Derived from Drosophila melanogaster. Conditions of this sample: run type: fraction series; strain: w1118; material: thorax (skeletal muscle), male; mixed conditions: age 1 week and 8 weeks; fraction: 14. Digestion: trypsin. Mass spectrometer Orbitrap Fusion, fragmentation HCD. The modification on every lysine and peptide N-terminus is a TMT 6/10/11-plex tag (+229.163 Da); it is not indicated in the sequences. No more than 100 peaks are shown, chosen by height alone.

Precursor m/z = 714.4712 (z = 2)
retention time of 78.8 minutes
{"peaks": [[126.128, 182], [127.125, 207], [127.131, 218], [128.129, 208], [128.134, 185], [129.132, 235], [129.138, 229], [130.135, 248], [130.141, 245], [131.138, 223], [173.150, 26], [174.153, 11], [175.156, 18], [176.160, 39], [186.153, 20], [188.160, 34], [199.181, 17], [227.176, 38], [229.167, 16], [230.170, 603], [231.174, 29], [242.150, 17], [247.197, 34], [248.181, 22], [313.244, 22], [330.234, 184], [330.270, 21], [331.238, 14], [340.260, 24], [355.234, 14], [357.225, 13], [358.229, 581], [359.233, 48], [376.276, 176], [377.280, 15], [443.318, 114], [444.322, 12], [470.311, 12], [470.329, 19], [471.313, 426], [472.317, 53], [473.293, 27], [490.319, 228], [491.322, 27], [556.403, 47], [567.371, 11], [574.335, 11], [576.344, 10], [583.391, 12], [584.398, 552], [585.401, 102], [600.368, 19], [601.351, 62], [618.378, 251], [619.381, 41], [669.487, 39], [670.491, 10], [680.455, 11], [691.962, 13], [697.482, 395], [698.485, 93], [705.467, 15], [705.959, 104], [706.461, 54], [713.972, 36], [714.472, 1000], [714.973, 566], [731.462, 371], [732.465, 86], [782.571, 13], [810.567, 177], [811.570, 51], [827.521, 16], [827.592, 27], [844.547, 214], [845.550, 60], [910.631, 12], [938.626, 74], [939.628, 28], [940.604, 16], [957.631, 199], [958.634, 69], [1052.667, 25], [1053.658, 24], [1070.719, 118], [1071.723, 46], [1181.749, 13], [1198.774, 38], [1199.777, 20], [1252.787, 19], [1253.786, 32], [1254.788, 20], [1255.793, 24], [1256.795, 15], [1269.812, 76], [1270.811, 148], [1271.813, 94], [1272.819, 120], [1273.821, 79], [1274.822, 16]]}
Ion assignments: 376.276 is y1 +K, 490.319 is y2 +N, 618.378 is y3 +Q, 731.462 is y4 +L, 844.547 is y5 +I, 957.631 is y6 +L, 1070.719 is y7 +I, 358.229 is b1 +Q, 471.313 is b2 +I, 584.398 is b3 +L, 697.482 is b4 +I, 810.567 is b5 +L, 938.626 is b6 +Q, 1052.667 is b7 +N, 473.293 is y2-NH3, 600.368 is y3-H2O, 601.351 is y3-NH3, 827.521 is y5-NH3, 940.604 is y6-NH3, 567.371 is b3-NH3, 680.455 is b4-NH3, 330.234 is a1, 443.318 is a2, 556.403 is a3, 669.487 is a4, 782.571 is a5, 910.631 is a6, 705.467 is precursor-H2O²⁺, 705.959 is precursor-NH3²⁺, 714.472 is precursor²⁺, 199.181 is int IL-CO, 227.176 is int IL, 242.150 is int LQ, 340.260 is int ILI, 355.234 is int ILQ, 230.170 is cleaved tag, 126.128 is reporter, 127.125 is reporter, 127.131 is reporter, 128.129 is reporter, 128.134 is reporter, 129.132 is reporter, 129.138 is reporter, 130.135 is reporter, 130.141 is reporter, 131.138 is reporter, 231.174 is cleaved tag 13C, 331.238 is a1 13C, 359.233 is b1 13C, 377.280 is y1 13C, 444.322 is a2 13C, 472.317 is b2 13C, 491.322 is y2 13C, 585.401 is b3 13C, 619.381 is y3 13C, 670.491 is a4 13C, 698.485 is b4 13C, 706.461 is precursor-NH3²⁺ 13C, 714.973 is precursor²⁺ 13C, 732.465 is y4 13C, 811.570 is b5 13C, 845.550 is y5 13C, 939.628 is b6 13C, 958.634 is y6 13C, 1071.723 is y7 13C
Ranking:
* QILILQNK: 99%
Mods: only the fixed ones
Formula: C60[13C]8H120N14[15N]2O16
Share of listed intensity explained: 89%
Protein: Eukaryotic translation initiation factor 2 subunit 3 (eIF2gamma, Q24208)
Position in protein: 183-190
Precursor neutral mass: 1426.928 Da